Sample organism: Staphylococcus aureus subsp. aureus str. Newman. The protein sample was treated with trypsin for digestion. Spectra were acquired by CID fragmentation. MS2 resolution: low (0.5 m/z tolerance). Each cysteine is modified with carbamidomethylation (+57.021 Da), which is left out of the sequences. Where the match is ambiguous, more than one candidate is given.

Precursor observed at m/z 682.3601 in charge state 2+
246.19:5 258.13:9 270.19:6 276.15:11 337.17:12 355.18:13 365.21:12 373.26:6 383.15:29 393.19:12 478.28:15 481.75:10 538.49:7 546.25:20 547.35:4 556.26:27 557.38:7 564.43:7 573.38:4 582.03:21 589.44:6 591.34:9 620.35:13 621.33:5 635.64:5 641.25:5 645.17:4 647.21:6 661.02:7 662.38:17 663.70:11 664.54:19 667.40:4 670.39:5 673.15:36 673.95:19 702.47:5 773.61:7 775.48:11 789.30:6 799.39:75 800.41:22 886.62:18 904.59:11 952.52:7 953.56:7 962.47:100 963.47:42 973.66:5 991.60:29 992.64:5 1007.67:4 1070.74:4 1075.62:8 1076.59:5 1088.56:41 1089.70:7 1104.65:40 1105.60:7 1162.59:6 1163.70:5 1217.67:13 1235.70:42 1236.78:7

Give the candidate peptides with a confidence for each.
KMLSEIAISDEK
Certainty: 0.99

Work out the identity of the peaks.
276.15: y2+, 478.28: y4+, 591.34: y5+, 662.38: y6+, 775.48: y7+, 904.59: y8+, 991.60: y9+, 1104.65: y10+, 1235.70: y11+, 589.44: b5+, 702.47: b6+, 773.61: b7+, 886.62: b8+, 973.66: b9+, 1088.56: b10+, 1217.67: b11+, 258.13: y2-H2O+, 573.38: y5-H2O+, 355.18: b3-H2O+, 1070.74: b10-H2O+, 673.15: precursor-H2O++, 992.64: y9+ 13C, 1089.70: b10+ 13C, 1105.60: y10+ 13C, 1236.78: y11+ 13C